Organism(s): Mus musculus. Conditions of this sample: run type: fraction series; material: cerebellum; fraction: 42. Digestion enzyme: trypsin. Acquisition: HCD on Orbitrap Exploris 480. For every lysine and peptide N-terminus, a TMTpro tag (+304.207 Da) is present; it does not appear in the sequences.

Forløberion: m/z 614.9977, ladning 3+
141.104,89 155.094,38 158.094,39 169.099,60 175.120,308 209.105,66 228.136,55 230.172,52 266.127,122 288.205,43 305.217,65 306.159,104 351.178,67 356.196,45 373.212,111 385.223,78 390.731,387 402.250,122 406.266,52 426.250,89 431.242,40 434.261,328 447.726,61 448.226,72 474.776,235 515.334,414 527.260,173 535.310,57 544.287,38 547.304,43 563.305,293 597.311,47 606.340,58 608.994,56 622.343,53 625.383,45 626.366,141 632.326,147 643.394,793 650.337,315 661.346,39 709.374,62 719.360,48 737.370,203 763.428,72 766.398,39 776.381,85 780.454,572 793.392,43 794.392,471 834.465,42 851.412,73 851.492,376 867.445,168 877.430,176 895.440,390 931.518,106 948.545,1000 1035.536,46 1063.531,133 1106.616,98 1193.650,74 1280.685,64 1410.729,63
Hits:
  EESSGTPAHQLNLR (confidence 0.99)
Modifications: only the fixed ones
Elemental formula: C71[13C]7H128N22[15N]2O27
Theoretical neutral mass: 1841.9556 Da
Intensity explained: 90%
Bond coverage: 13 of 13
Protein: Fermitin family homolog 2 (Fermt2, Q8CIB5)
Protein positions: 411-424
Observed mass: 1841.971 Da
Assigned peaks: 175.120 y1+ | 288.205 y2+ | 402.250 y3+ | 515.334 y4+ | 643.394 y5+ | 780.454 y6+ | 390.731 y6++ | 851.492 y7+ | 426.250 y7++ | 948.545 y8+ | 474.776 y8++ | 1106.616 y10+ | 1193.650 y11+ | 1280.685 y12+ | 434.261 b1+ | 563.305 b2+ | 650.337 b3+ | 737.370 b4+ | 794.392 b5+ | 895.440 b6+ | 1063.531 b8+ | 158.094 y1-NH3+ | 385.223 y3-NH3+ | 626.366 y5-NH3+ | 763.428 y6-NH3+ | 834.465 y7-NH3+ | 931.518 y8-NH3+ | 632.326 b3-H2O+ | 719.360 b4-H2O+ | 776.381 b5-H2O+ | 877.430 b6-H2O+ | 406.266 a1+ | 535.310 a2+ | 622.343 a3+ | 709.374 a4+ | 766.398 a5+ | 867.445 a6+ | 1035.536 a8+ | 608.994 parent-H2O+++ | 141.104 internal PA-CO | 169.099 internal PA | 209.105 internal AH | 228.136 internal LN | 266.127 internal HQ | 306.159 internal PAH | 356.196 internal QLN | 547.304 internal PAHQL | 661.346 internal PAHQLN | 305.217 whole tag